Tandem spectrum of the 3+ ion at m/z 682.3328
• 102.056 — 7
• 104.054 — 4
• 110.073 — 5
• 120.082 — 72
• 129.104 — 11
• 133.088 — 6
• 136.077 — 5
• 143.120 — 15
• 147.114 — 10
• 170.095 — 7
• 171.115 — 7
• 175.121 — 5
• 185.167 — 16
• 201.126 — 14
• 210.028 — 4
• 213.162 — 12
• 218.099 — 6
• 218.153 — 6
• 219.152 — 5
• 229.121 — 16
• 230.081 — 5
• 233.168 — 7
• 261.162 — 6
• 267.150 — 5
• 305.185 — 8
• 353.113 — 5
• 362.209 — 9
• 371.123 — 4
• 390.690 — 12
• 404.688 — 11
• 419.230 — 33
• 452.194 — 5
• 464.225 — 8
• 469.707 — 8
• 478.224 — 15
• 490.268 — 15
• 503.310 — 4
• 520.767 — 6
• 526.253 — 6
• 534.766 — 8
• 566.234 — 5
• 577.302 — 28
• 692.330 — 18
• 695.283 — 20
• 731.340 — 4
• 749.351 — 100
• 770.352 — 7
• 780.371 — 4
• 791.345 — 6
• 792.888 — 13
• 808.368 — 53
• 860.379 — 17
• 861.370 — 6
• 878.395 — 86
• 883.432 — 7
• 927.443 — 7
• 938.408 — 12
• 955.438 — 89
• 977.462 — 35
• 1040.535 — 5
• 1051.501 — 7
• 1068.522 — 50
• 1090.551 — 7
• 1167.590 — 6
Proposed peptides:
1. NAEHNELFLVEGDSAGGSAK: 0.99
Modified residues: none
Formula: C86H133N25O33
Error: +13.1 ppm
Explained intensity: 86%
Bond coverage: 16 of 19
Ion assignments:
• 102.056 — 7 (imm. E)
• 104.054 — 4 (?)
• 110.073 — 5 (imm. H)
• 120.082 — 72 (imm. F)
• 129.104 — 11 (y1-H2O+)
• 133.088 — 6 (?)
• 136.077 — 5 (?)
• 143.120 — 15 (?)
• 147.114 — 10 (y1+)
• 170.095 — 7 (?)
• 171.115 — 7 (?)
• 175.121 — 5 (?)
• 185.167 — 16 (LV-CO internal)
• 201.126 — 14 (y2-NH3+)
• 210.028 — 4 (?)
• 213.162 — 12 (LV internal)
• 218.099 — 6 (?)
• 218.153 — 6 (y2+)
• 219.152 — 5 (?)
• 229.121 — 16 (VE internal)
• 230.081 — 5 (?)
• 233.168 — 7 (LF-CO internal)
• 261.162 — 6 (LF internal)
• 267.150 — 5 (?)
• 305.185 — 8 (y3+)
• 353.113 — 5 (?)
• 362.209 — 9 (y4+)
• 371.123 — 4 (?)
• 390.690 — 12 (?)
• 404.688 — 11 (b7++)
• 419.230 — 33 (y5+)
• 452.194 — 5 (b4+)
• 464.225 — 8 (?)
• 469.707 — 8 (b8-NH3++)
• 478.224 — 15 (b8++)
• 490.268 — 15 (y6+)
• 503.310 — 4 (?)
• 520.767 — 6 (?)
• 526.253 — 6 (b9-NH3++)
• 534.766 — 8 (b9++)
• 566.234 — 5 (b5+)
• 577.302 — 28 (y7+)
• 692.330 — 18 (y8+)
• 695.283 — 20 (b6+)
• 731.340 — 4 (y9-H2O+)
• 749.351 — 100 (y9+)
• 770.352 — 7 (?)
• 780.371 — 4 (a7+)
• 791.345 — 6 (b7-NH3+)
• 792.888 — 13 (?)
• 808.368 — 53 (b7+)
• 860.379 — 17 (y10-H2O+)
• 861.370 — 6 (y10-NH3+)
• 878.395 — 86 (y10+)
• 883.432 — 7 (?)
• 927.443 — 7 (a8+)
• 938.408 — 12 (b8-NH3+)
• 955.438 — 89 (b8+)
• 977.462 — 35 (y11+)
• 1040.535 — 5 (a9+)
• 1051.501 — 7 (b9-NH3+)
• 1068.522 — 50 (b9+)
• 1090.551 — 7 (y12+)
• 1167.590 — 6 (b10+)

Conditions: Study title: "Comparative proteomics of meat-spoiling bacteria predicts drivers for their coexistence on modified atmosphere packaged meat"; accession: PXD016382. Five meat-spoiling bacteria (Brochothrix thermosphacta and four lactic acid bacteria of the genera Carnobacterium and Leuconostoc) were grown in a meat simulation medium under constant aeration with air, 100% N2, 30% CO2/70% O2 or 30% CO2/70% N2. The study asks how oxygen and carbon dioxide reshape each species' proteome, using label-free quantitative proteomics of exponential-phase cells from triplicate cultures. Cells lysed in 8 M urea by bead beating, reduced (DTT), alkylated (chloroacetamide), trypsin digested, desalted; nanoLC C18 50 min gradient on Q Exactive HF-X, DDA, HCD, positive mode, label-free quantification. Recorded for this sample: material: bacterial cells; medium: meat simulation medium; time: exponential growth phase. Proteolysis: trypsin. Note that the data were acquired on Q Exactive HF-X with HCD fragmentation.